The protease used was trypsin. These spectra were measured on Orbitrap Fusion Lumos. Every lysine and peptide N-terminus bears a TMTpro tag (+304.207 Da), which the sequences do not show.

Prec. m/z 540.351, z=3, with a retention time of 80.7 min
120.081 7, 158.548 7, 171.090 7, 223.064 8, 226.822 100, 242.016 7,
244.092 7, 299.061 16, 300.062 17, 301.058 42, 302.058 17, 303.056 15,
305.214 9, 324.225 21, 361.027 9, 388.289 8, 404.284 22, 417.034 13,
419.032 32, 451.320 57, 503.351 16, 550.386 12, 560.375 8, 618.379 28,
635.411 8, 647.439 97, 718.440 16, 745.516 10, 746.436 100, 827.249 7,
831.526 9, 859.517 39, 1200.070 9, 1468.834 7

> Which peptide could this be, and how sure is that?
VVDQLLPVK [almost certain]

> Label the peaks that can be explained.
244.092 (int DQ), 305.214 (intact tag), 324.225 (y_3^2), 404.284 (b_1), 451.320 (y_1), 503.351 (b_2), 550.386 (y_2), 618.379 (b_3), 647.439 (y_3), 718.440 (a_4), 746.436 (b_4), 831.526 (a_5), 859.517 (b_5)

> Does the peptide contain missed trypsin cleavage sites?
Zero missed sites.

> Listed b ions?
b1, b2, b3, b4 and b5.

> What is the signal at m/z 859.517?
The identity of the m/z 859.517 peak is b_5: the first 5 residues (VVDQL), charge 1+.

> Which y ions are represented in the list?
y1, y2 and y3.